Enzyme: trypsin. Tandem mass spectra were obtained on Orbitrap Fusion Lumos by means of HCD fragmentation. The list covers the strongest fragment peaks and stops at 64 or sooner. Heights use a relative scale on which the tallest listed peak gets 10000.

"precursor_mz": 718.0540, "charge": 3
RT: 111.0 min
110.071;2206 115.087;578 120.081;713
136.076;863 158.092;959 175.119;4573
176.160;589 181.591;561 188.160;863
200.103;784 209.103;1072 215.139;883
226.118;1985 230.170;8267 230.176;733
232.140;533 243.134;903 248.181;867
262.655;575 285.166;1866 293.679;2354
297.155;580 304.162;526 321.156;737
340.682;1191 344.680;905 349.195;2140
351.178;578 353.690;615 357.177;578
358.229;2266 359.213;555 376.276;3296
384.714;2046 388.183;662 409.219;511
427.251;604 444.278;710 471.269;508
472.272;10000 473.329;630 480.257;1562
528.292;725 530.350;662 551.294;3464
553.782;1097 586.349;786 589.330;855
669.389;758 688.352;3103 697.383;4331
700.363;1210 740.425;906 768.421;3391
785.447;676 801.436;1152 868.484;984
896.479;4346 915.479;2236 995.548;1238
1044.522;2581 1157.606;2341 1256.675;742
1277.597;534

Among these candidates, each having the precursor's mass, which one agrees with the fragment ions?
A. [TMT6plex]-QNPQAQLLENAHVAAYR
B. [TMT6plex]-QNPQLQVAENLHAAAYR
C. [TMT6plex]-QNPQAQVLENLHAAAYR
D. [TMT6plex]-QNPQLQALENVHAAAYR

The peptide is [TMT6plex]-QNPQAQVLENLHAAAYR (C).

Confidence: very strong
Peak annotations: H immonium (110.071), Y immonium (136.076), y1-NH3 (158.092), y1 (175.119), QA internal (200.103), HA internal (209.103), LE-CO internal (215.139), PQ internal (226.118), intact tag (230.170), LE internal (243.134), PQA internal (297.155), y2-NH3 (321.156), y6^2+ (344.680), HAAA internal (351.178), LEN internal (357.177), b1 (358.229), y3 (409.219), a2 (444.278), b2 (472.272), y4 (480.257), y5 (551.294), a4 (669.389), y6 (688.352), b4 (697.383), a5 (740.425), b5 (768.421), y7 (801.436), a6 (868.484), b6 (896.479), y8 (915.479), b7 (995.548), y9 (1044.522), y10 (1157.606), y11 (1256.675)